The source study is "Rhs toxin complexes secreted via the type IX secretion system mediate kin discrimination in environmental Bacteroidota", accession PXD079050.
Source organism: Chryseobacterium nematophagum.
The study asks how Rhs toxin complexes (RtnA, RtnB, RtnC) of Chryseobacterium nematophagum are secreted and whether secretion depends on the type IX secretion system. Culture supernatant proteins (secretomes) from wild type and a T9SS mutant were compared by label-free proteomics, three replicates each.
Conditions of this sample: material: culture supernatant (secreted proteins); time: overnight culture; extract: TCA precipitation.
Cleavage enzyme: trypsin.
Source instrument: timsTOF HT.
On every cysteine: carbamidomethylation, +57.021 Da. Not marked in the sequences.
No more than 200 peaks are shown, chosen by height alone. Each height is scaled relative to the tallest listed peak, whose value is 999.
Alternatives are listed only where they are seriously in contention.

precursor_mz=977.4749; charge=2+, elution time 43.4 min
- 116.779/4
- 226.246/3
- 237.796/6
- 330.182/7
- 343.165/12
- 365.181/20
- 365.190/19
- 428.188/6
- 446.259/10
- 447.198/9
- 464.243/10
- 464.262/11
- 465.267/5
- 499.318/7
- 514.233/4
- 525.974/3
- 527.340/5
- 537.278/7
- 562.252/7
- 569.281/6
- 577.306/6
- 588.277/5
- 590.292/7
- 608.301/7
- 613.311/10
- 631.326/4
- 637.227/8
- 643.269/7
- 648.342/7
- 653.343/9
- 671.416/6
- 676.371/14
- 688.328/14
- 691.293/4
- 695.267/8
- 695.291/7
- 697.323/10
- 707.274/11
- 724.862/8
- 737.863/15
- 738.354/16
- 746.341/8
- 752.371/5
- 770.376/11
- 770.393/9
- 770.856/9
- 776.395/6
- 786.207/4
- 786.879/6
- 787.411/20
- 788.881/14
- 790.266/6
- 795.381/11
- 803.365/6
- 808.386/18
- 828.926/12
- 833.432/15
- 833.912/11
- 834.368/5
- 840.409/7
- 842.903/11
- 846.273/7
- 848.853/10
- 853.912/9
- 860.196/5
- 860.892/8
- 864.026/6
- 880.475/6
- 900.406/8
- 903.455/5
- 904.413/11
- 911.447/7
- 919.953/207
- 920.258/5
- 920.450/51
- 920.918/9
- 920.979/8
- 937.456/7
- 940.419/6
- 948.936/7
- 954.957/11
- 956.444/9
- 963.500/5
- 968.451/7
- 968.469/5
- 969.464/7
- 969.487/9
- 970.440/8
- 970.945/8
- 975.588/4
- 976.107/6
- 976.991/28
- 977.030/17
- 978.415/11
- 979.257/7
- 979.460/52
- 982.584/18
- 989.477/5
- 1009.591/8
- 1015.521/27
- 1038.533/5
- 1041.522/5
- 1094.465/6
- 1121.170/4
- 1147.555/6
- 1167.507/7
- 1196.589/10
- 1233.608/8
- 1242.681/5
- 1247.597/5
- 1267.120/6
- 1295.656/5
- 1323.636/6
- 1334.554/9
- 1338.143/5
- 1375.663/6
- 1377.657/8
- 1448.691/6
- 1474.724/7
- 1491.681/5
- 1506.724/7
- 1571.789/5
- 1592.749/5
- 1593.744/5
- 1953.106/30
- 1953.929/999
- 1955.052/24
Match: DPFATVRPMMTQDVMSK (secure, 99%)
Modified residues: none
Elemental formula: C83H136N22O26S3
Precursor mass error: +9.9 ppm
Share of listed intensity explained: 61%
Bonds covered: 9 of 16
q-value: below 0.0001
Precursor neutral mass: 1952.935 Da
Order not shown by the fragments: P2-V6, P8-M10, D13-V14
Annotation: 365.181: y3+, 514.233: b5-H2O+, 562.252: y5-NH3+, 688.328: b12++, 770.376: b7-NH3+, 787.411: b7+, 788.881: y14-H2O++, 795.381: b14++, 808.386: y7+, 860.892: b15++, 904.413: b16++, 911.447: y16-NH3++, 919.953: y16++, 920.450: y16++ isotope, 968.469: parent-H2O++, 1167.507: y10+, 1247.597: b11+, 1323.636: y11+, 1375.663: b12+, 1506.724: y13-NH3+, 1953.929: parent+